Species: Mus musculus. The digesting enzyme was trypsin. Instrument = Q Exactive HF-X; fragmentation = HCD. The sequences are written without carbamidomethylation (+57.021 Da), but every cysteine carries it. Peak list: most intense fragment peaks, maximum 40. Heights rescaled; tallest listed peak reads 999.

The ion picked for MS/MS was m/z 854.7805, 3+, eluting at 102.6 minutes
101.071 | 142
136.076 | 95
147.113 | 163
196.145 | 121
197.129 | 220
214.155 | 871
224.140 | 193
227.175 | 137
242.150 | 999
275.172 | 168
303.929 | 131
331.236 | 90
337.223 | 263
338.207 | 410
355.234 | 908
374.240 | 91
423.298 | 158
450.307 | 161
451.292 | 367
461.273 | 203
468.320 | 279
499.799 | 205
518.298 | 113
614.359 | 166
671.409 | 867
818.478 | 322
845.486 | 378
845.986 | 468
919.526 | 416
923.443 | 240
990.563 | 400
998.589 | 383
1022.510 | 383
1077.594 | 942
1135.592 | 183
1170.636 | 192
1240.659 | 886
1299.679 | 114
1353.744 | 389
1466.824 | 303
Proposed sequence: MAAVDHINAVLQEGDPENTLLALK
Confidence: 90%
Modifications: none; Calculated monoisotopic mass: 2561.3159 Da; Precursor error: +1.5 ppm; Cleavages seen: 8 of 23; Neutral mass: 2561.320 Da; Residues the ladder does not order: M1-A9, G14-D15, P16-L21, A22-L23
Explained peaks: immonium Q 101.071, y1 147.113, y3 331.236, y9(2+) 499.799, b9 923.443, y9 998.589, b10 1022.510, b11 1135.592, y11 1170.636, y12 1299.679
Apparently also in the isolation window: QILLYSATFPLSVQK, charge 2, m/z 854.49; its peaks: b2 242.150, y2 275.172, b3 355.234, y3 374.240, y4 461.273, b4 468.320, y6 671.409, y7 818.478, y8 919.526, y9 990.563, y10 1077.594, y11 1240.659, y12 1353.744, y13 1466.824